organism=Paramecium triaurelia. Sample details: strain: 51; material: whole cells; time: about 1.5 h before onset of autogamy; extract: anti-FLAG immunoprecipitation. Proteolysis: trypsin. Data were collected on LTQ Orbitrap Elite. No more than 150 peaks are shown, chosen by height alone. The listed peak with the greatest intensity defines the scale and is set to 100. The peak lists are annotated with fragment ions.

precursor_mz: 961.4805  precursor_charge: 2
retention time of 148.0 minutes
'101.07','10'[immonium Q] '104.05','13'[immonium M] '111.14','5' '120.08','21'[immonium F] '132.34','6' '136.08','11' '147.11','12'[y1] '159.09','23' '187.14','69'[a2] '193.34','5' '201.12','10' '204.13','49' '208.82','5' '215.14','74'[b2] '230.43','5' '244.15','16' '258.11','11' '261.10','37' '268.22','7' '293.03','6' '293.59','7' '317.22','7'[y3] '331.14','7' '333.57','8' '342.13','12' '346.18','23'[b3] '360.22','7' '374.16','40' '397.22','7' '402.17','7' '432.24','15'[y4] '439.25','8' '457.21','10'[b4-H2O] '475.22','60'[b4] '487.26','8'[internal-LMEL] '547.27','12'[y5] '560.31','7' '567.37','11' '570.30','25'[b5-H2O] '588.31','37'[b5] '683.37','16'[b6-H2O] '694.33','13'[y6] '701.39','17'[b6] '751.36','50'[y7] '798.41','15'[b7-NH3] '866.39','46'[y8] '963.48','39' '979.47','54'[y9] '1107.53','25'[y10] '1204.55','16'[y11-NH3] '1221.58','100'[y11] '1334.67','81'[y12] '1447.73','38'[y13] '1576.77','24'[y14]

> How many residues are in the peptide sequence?
Peptide length = 17 residues.

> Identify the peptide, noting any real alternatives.
TLMELLNQLDGFDDLGK - secure, 99%